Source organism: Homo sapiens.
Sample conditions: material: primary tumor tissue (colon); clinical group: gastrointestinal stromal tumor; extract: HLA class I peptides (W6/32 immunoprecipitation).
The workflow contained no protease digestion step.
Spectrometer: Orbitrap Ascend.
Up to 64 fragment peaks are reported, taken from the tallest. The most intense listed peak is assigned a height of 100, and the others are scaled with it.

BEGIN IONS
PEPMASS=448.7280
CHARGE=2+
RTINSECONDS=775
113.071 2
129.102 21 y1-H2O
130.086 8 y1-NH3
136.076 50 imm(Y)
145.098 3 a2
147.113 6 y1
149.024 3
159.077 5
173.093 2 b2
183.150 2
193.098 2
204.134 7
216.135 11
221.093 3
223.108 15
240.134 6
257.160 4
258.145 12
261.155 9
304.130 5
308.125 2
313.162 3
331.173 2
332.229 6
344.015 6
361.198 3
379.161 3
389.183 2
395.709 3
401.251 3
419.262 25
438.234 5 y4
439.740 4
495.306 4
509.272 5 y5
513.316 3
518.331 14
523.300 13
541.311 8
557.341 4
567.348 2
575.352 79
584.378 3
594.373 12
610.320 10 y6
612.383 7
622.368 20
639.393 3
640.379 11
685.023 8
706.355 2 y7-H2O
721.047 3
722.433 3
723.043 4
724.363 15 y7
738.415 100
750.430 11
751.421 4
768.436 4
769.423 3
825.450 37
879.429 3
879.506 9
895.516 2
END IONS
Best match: ATNTAGYAK
Confidence: 99%
Modifications: none
Calculated monoisotopic mass: 895.4399 Da
Precursor mass error: +1.7 ppm
Share of listed intensity explained: 20%
Bonds covered: 5 of 8
Measured neutral mass: 895.441 Da
Order not fixed by the main ion series: A1-T2, G6-A8
Probably mixed in: ASYGVSKGK, 2+, precursor 448.75. Ions: b2 159.077, y2 204.134, y3 332.229, b4 379.161, y4 419.262, y5 518.331, y6 575.352, y7 738.415, y8 825.450